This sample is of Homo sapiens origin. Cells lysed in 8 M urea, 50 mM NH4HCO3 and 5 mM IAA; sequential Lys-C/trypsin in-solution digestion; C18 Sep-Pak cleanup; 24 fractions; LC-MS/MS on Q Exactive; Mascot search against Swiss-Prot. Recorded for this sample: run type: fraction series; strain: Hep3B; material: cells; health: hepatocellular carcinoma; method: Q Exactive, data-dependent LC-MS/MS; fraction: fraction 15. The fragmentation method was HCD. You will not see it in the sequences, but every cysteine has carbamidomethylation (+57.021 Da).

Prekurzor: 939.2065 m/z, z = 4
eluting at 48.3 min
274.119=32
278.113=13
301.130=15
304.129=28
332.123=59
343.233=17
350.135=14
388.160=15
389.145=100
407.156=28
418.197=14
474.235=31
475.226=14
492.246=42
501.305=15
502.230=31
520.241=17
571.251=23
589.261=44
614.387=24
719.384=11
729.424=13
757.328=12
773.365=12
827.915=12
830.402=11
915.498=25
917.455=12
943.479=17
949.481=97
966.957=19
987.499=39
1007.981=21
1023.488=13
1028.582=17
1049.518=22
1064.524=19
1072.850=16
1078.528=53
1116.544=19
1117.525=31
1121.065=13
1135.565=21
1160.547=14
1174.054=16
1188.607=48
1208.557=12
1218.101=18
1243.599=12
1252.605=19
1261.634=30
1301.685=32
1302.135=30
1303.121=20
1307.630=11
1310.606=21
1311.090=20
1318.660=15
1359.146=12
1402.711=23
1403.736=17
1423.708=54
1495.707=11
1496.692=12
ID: EGYGLSWNPNLSGHLLSASDDHTICLWDISAVPK via the M+1 peak
Certainty: 90%
Chemical formula: C167H250N44O53S | Theoretical neutral mass: 3751.7941 Da | Cleavages seen: 20 of 33
Peak identities: 389.145 is b4-H2O | 949.481 is y26 3+ | 332.123 is b3-H2O | 1423.708 is y26 2+ | 1078.528 is y29 3+ | 1188.607 is y10 | 589.261 is b6-H2O | 492.246 is a5 | 987.499 is y27 3+ | 274.119 is internal SW | 1301.685 is y11 | 502.230 is b5-H2O | 1261.634 is y23 2+ | 407.156 is b4 | 915.498 is y8 | 614.387 is y6 | 1049.518 is y28 3+ | 1007.981 is y18 2+ | 1064.524 is y19 2+ | 1252.605 is y23-H2O 2+ | 1218.101 is y22 2+ | 520.241 is b5 | 343.233 is y3 | 1028.582 is y9 | 388.160 is internal SWN | 501.305 is y5 | 301.130 is internal WN | 350.135 is b3 | 729.424 is y7 | 1121.065 is y20 2+ | 278.113 is internal GYG | 827.915 is y14 2+